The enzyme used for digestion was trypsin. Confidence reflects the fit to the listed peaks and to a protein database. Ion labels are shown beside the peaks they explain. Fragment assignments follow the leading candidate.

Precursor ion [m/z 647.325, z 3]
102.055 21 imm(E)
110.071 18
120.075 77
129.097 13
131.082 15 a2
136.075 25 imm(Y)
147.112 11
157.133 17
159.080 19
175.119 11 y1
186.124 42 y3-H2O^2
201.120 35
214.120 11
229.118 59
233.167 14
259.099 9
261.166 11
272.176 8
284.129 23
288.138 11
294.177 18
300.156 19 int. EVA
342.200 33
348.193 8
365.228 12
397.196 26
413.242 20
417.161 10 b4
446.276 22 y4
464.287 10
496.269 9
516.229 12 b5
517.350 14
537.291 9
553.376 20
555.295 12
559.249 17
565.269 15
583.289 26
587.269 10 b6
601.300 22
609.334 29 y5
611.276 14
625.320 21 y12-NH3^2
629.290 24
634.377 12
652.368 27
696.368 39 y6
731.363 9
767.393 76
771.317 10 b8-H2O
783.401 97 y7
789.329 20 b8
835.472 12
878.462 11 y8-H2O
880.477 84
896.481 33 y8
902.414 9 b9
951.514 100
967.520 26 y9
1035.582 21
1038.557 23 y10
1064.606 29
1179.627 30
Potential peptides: {"SAEEVASDIAALSSYGTIR": "firm"}
Elemental formula: C82H134N22O32
Explained intensity: 33%
Cleavages seen: 12 of 18
Measured neutral mass: 1938.953 Da
Another precursor seems to contribute: IDIAIDSTGIFK (2+), giving 147.112 (y1), 229.118 (b2), 342.200 (b3), 413.242 (b4), 464.287 (y4), 652.368 (y6), 767.393 (y7), 880.477 (y8), 951.514 (y9), 1064.606 (y10), 1179.627 (y11)